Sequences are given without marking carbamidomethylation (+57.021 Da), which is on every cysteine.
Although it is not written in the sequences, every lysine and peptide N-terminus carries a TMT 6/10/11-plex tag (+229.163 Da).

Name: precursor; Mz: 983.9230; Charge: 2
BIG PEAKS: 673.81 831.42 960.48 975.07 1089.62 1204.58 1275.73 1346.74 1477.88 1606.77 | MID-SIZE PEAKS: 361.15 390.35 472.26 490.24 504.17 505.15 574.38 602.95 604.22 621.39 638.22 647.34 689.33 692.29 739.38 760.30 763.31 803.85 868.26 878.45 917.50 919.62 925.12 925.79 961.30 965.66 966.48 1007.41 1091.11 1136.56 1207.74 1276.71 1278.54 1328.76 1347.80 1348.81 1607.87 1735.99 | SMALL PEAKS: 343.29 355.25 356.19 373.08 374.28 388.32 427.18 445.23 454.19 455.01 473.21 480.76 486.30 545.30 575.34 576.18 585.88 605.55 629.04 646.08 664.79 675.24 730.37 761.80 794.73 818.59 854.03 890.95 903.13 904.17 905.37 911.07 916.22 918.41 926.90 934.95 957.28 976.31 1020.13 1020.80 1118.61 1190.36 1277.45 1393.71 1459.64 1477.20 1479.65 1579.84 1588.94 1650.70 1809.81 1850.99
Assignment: SAGEDAAEEDAAMEENV [0.99]
Elemental formula: C75[13C]4H124N19[15N]O36S
Backbone bonds with an ion: 15 of 16
Neutral mass: 1965.831 Da
Residues whose order the peaks leave open: N16-V17
Fragment annotation: 343.29 y3-H2O, 361.15 y3, 388.32 b2, 445.23 b3, 472.26 y4-H2O, 490.24 y4, 574.38 b4, 575.34 b4 iso1, 621.39 y5, 689.33 b5, 692.29 y6, 760.30 b6, 763.31 y7, 831.42 b7, 878.45 y8, 960.48 b8, 961.30 b8 iso1, 975.07 precursor-H2O++, 1007.41 y9, 1089.62 b9, 1118.61 y10-H2O, 1136.56 y10, 1204.58 b10, 1207.74 y11, 1275.73 b11, 1276.71 b11 iso1, 1278.54 y12, 1328.76 b12-H2O, 1346.74 b12, 1347.80 b12 iso1, 1393.71 y13, 1459.64 b13-H2O, 1477.88 b13, 1579.84 y15, 1606.77 b14, 1607.87 b14 iso1, 1650.70 y16, 1735.99 b15

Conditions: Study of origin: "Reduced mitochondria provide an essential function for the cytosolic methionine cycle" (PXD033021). The sample derives from Paratrimastix pyriformis. Sample conditions: material: cells; tmt channels: differential centrifugation subcellular fractions (LOPIT). Protein cleavage by trypsin. Mass spectrometer Orbitrap Fusion, fragmentation CID. Expect fragment mass errors of up to 0.5 m/z.